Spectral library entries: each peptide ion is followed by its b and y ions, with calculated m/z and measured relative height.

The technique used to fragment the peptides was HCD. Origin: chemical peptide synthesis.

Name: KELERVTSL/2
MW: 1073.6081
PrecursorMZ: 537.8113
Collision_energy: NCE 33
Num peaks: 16
132.1019 7 y1
219.1339 12 y2
258.1448 6 b2
320.1816 2 y3
371.2289 3 b3
428.7480 7 b7 2+
472.2640 7 b8 2+
500.2715 2 b4
575.3511 7 y5
656.3726 3 b5
704.3937 24 y6
755.4410 4 b6
817.4778 87 y7
856.4887 4 b7
943.5208 3 b8
946.5204 100 y8

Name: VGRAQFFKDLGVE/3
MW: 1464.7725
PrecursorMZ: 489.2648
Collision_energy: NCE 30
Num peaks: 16
148.0604 100 y1
157.0972 4 b2
247.1288 7 y2
384.2354 3 b4
512.2939 19 b5
525.2800 12 b9 2+
581.8220 6 b10 2+
610.3328 33 b11 2+
659.3624 16 b6
659.8669 16 b12 2+
660.3563 23 y6
683.8593 11 y12 2+
806.4308 31 b7
807.4247 22 y7
934.5258 9 b8
1049.5527 7 b9

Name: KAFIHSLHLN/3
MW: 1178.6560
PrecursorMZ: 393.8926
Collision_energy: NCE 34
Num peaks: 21
133.0608 100 y1
200.1394 4 b2
246.1448 24 y2
299.1790 5 b5 2+
342.6950 6 b6 2+
347.2078 6 b3
360.6930 17 y6 2+
383.2037 25 y3
399.2371 3 b7 2+
417.2350 7 y7 2+
460.2918 14 b4
467.7665 10 b8 2+
490.7693 3 y8 2+
496.2878 6 y4
526.2878 5 y9 2+
583.3198 17 y5
597.3508 6 b5
684.3828 6 b6
720.3787 15 y6
797.4669 11 b7
833.4628 3 y7

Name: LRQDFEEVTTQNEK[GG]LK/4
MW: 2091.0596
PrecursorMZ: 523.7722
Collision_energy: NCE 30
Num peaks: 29
147.1128 25 y1
257.1426 17 b4 2+
260.1969 19 y2
270.1924 10 b2
330.6768 8 b5 2+
395.1981 24 b6 2+
398.2510 7 b3
437.2431 8 y6 2+
459.7194 15 b7 2+
487.7669 21 y7 2+
502.3347 32 y3
509.2536 5 b8 2+
513.2780 100 b4
538.2908 29 y8 2+
559.7775 4 b9 2+
587.8250 10 y9 2+
610.3013 3 b10 2+
611.6306 3 b14 3+
631.3774 23 y4
652.3463 9 y10 2+
660.3464 71 b5
745.4203 61 y5
789.3890 57 b6
790.4017 19 y12 2+
873.4789 29 y6
918.4316 58 b7
974.5266 25 y7
1017.5000 10 b8
1075.5742 19 y8

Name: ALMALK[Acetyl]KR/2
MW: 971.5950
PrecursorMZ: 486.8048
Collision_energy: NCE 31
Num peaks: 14
175.1190 12 y1
185.1284 40 b2
293.7054 6 y4 2+
303.2139 7 y2
316.1689 14 b3
329.2239 21 y5 2+
387.2061 8 b4
394.7442 59 y6 2+
451.2862 30 y7 2+
473.3195 24 y3
586.4035 39 y4
657.4406 81 y5
788.4811 100 y6
901.5652 1 y7